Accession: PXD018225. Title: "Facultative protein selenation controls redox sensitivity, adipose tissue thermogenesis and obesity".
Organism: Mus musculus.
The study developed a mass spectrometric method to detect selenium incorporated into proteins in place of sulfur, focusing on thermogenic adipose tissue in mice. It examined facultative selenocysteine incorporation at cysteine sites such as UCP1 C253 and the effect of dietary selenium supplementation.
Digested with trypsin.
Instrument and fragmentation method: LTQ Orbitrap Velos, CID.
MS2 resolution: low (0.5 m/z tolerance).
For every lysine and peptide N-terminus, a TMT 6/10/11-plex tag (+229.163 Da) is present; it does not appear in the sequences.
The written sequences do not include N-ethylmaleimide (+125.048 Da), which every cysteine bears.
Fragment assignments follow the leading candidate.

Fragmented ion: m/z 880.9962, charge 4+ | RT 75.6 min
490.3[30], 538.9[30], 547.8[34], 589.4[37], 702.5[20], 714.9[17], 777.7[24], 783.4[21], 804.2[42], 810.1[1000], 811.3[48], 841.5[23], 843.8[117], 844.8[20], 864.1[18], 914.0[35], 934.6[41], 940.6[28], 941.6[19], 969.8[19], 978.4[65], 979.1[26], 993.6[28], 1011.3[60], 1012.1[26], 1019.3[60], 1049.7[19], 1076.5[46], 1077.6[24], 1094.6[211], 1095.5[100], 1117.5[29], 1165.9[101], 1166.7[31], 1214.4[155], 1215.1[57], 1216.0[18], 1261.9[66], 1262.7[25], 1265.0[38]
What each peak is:
490.3  y2
589.4  y3
1019.3  y17^2+
1117.5  y19^2+
1165.9  y20^2+
1214.4  y21^2+
810.1  y21^3+
1265.0  y22^2+
843.8  y22^3+
783.4  b5
993.6  b7
1094.6  b8
547.8  b8^2+
1261.9  b22^2+
1076.5  b8-H2O
1077.6  b8-H2O isotope
1095.5  b8 isotope
Likeliest peptide: HMPTSPITPPPVPGERPPSSMVPSILVNK - 90%
PTMs: only the fixed ones | Molecular formula: C153[13C]8H264N38[15N]2O43S2 | Monoisotopic mass: 3519.9351 Da | Mass error: +5.8 ppm | Matched intensity: 75% | Bond coverage: 9 of 28 | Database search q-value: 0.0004 | Source protein: Glutathione hydrolase 5 proenzyme (Ggt5, Q9Z2A9) | Position in protein: 436-464 | Neutral mass: 3519.956 Da